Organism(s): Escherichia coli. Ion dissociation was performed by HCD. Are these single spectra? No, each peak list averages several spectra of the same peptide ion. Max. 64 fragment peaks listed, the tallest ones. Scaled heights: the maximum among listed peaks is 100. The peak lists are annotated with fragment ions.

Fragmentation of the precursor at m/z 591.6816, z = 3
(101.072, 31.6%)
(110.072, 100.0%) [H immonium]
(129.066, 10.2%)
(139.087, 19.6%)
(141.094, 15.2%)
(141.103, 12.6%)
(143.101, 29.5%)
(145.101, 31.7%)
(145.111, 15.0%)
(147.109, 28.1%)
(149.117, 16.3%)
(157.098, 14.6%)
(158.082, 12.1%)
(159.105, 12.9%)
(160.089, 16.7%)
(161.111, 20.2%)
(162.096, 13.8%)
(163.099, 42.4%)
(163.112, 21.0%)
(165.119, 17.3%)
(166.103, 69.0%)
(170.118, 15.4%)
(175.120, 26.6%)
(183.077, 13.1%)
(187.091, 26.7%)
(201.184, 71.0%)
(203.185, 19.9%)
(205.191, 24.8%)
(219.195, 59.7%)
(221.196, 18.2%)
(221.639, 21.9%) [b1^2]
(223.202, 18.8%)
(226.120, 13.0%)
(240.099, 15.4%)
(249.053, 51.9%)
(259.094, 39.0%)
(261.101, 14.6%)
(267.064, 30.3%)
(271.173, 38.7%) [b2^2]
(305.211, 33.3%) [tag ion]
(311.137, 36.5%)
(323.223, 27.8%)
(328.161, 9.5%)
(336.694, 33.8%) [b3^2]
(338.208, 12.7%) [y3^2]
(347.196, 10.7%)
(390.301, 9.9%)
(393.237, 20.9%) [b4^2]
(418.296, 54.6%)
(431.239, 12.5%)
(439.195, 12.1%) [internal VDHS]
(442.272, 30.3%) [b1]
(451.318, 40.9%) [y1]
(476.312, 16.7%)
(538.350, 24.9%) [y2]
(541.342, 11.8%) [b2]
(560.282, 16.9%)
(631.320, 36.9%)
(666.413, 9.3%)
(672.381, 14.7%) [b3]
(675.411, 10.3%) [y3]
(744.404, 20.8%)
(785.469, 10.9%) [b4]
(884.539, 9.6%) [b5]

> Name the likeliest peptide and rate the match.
{"(+304.21)-HVMLVVDHSK(+304.21)": "confident"}

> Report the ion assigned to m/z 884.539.
Ion: b5. m/z: 884.539. Corresponds to the first 5 residues (HVMLV), charge 1+.

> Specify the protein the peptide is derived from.
Glycerol-3-phosphate regulon repressor (glpR, P0ACL0), residues 201 to 210.

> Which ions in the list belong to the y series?
y1, y2 and y3.

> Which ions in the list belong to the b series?
b1, b2, b3, b4 and b5.